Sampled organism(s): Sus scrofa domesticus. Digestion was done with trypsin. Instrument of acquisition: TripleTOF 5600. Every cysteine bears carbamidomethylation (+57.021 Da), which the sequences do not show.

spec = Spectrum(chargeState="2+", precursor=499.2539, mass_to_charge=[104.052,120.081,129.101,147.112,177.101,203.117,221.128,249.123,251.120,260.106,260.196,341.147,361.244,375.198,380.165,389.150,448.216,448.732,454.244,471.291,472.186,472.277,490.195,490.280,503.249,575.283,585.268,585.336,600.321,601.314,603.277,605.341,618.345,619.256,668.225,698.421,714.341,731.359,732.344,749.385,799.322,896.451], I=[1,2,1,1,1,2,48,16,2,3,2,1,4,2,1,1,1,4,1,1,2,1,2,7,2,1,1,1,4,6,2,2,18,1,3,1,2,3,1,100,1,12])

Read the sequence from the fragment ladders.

For precursor m/z 499.2539 and charge 2+: neutral mass 996.493 Da.

Start at 19.018 (water plus a proton) and follow the y series from the C-terminus:
y1 147.112: +128.094 = K
y2 260.196: +113.084 = L/I
y3 361.244: +101.048 = T
y4 490.280: +129.036 = E
y5 618.345: +128.065 = Q
y6 749.385: +131.040 = M
y7 896.451: +147.066 = F
Spacing between the final y ion and MH+: 101.05 = T

Reading the b ions from the N-terminus, with a proton (1.007) as the start:
b2 249.123: +248.116 = tentatively F + T, order unknown
b3 380.165: +131.042 = M

We match the spectrum to TFMQETLK, calculated mass 996.495 Da. The mass differences alone cannot distinguish L from I.

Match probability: 0.99
Peak identities: Imm-M 104.052, Imm-F 120.081, y1-H2O 129.101, y1 147.112, a2 221.128, b2 249.123, int(MQ) 260.106, y2 260.196, y3 361.244, y6^2 375.198, b3 380.165, int(MQE) 389.150, y7^2 448.732, y4-H2O 472.277, int(MQET) 490.195, y4 490.280, y5-NH3 601.314, y5 618.345, b5-H2O 619.256, y6 749.385, y7 896.451